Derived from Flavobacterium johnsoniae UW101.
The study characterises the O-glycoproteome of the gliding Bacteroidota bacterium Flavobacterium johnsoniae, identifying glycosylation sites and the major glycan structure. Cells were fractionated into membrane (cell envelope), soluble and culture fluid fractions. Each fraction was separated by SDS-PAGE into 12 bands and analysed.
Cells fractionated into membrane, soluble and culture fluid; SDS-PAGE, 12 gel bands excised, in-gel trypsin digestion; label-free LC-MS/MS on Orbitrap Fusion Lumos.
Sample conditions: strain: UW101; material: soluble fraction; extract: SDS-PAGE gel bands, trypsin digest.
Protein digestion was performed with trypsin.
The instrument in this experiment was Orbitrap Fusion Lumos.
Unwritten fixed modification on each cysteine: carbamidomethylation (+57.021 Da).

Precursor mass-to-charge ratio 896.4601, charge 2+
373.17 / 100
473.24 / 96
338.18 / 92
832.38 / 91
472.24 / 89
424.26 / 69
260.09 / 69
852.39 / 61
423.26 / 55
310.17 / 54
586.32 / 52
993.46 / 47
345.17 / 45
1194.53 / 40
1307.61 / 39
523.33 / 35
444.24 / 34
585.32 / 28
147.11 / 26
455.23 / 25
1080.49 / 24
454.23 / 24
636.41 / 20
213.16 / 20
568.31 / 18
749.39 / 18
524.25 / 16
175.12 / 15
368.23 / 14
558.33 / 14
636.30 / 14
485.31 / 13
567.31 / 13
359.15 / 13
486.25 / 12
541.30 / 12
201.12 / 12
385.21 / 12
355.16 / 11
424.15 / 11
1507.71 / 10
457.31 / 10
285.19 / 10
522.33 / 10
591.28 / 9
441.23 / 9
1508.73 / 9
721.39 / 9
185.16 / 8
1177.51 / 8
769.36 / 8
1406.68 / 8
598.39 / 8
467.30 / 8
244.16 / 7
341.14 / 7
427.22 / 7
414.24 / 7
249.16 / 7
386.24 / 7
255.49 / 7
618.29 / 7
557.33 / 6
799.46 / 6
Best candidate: KGVTVLNSPGTVDADYR
How sure: firm, 99%
Elemental formula: C77H126N22O27 | Error: -5.9 ppm | Share of listed intensity explained: 28% | Backbone bonds with an ion: 9 of 16 | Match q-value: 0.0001 | Order not fixed by the main ion series: K1-V3, P9-D13, A14-D15
Assignments: 175.12 (y1+), 285.19 (b3+), 338.18 (y2+), 368.23 (b4-H2O+), 373.17 (internal GTVD), 386.24 (b4+), 457.31 (a5+), 467.30 (b5-H2O+), 485.31 (b5+), 524.25 (y4+), 598.39 (b6+), 799.46 (b8+), 993.46 (y9+), 1080.49 (y10+), 1177.51 (y11-NH3+), 1194.53 (y11+), 1307.61 (y12+), 1406.68 (y13+)